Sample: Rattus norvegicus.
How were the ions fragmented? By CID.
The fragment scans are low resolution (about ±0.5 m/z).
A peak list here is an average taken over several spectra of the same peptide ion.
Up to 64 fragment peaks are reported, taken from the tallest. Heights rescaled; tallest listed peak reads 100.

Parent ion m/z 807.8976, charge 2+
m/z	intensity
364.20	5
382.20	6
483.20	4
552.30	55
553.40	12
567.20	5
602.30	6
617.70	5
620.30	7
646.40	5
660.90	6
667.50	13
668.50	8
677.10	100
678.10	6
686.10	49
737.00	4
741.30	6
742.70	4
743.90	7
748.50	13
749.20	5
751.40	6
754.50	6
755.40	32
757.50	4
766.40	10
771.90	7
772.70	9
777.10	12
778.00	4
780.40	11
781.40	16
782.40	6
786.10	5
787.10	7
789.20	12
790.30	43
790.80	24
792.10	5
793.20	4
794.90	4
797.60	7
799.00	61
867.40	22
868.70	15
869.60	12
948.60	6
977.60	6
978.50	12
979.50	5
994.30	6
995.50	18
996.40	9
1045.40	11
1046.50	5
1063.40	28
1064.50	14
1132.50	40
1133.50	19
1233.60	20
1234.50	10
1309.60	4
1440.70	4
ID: LMHTHQTVDFVMR (prob. 99%)
Modified residues: none | Elemental formula: C70H111N21O19S2 | Intensity explained: 65% | Protein's organism: Rattus norvegicus
Ions assigned:
677.10,y11-H2O++
799.00,precursor-H2O++
552.30,y4
686.10,y11++
1132.50,y9
1063.40,b9
867.40,y7
1233.60,y10
1133.50,y9 isotope
995.50,y8
1064.50,b9 isotope
748.50,b6
667.50,y5
978.50,y8-NH3
553.40,y4 isotope
1045.40,b9-H2O
766.40,y6
1234.50,y10 isotope
996.40,y8 isotope
620.30,b5
948.60,b8
751.40,y12++
977.60,y8-H2O
382.20,b3
602.30,b5-H2O
364.20,b3-H2O
979.50,y8-NH3 isotope
483.20,b4
1309.60,b11
1440.70,b12